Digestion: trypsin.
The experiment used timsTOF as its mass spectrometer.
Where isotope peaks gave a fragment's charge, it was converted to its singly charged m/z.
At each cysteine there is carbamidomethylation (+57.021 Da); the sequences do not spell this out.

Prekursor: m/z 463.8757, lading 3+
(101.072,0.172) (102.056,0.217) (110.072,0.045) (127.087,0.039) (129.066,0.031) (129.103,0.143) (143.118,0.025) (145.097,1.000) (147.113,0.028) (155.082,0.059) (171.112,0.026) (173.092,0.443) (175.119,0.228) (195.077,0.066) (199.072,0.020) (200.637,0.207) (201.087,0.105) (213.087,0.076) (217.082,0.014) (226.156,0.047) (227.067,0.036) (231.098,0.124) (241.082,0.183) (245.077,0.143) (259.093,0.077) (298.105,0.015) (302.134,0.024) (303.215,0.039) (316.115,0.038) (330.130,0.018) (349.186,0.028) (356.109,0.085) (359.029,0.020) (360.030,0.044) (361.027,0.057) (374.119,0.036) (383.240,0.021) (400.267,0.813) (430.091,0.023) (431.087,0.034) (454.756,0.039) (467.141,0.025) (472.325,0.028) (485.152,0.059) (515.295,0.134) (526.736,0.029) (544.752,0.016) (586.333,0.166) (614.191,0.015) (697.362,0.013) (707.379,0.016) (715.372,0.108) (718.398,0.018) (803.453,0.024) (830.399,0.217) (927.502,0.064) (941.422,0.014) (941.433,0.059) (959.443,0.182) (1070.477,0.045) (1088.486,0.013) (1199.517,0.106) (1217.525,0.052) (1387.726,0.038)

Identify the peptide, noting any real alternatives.
TAEEEDEADPKR [99%]

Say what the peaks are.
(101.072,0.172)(?) (102.056,0.217)(imm. E) (110.072,0.045)(?) (127.087,0.039)(?) (129.066,0.031)(?) (129.103,0.143)(?) (143.118,0.025)(?) (145.097,1.000)(a2) (147.113,0.028)(?) (155.082,0.059)(b2-18) (171.112,0.026)(?) (173.092,0.443)(b2) (175.119,0.228)(y1) (195.077,0.066)(?) (199.072,0.020)(?) (200.637,0.207)(y3^2) (201.087,0.105)(int. AE) (213.087,0.076)(int. DP) (217.082,0.014)(int. ED-28) (226.156,0.047)(int. PK) (227.067,0.036)(int. ED-18) (231.098,0.124)(int. EE-28) (241.082,0.183)(int. EE-18) (245.077,0.143)(int. ED) (259.093,0.077)(int. EE) (298.105,0.015)(int. DEA-18) (302.134,0.024)(b3) (303.215,0.039)(y2) (316.115,0.038)(int. DEA) (330.130,0.018)(int. AEE) (349.186,0.028)(y6-18^2) (356.109,0.085)(int. EED-18) (359.029,0.020)(?) (360.030,0.044)(?) (361.027,0.057)(?) (374.119,0.036)(int. EED) (383.240,0.021)(y3-17) (400.267,0.813)(y3) (430.091,0.023)(?) (431.087,0.034)(?) (454.756,0.039)(?) (467.141,0.025)(?) (472.325,0.028)(?) (485.152,0.059)(?) (515.295,0.134)(y4) (526.736,0.029)(?) (544.752,0.016)(y9^2) (586.333,0.166)(y5) (614.191,0.015)(?) (697.362,0.013)(y6-18) (707.379,0.016)(?) (715.372,0.108)(y6) (718.398,0.018)(?) (803.453,0.024)(?) (830.399,0.217)(y7) (927.502,0.064)(?) (941.422,0.014)(?) (941.433,0.059)(y8-18) (959.443,0.182)(y8) (1070.477,0.045)(y9-18) (1088.486,0.013)(y9) (1199.517,0.106)(y10-18) (1217.525,0.052)(y10) (1387.726,0.038)(?)

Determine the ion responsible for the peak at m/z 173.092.
The m/z 173.092 peak is b2, meaning the first 2 residues (TA), charge 1+.

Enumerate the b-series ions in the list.
b2 and b3.

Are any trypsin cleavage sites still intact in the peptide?
Missed cleavage count: 1; located after K11.

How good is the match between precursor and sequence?
m/z calculated: 463.8758. Resulting error: -0.2 ppm.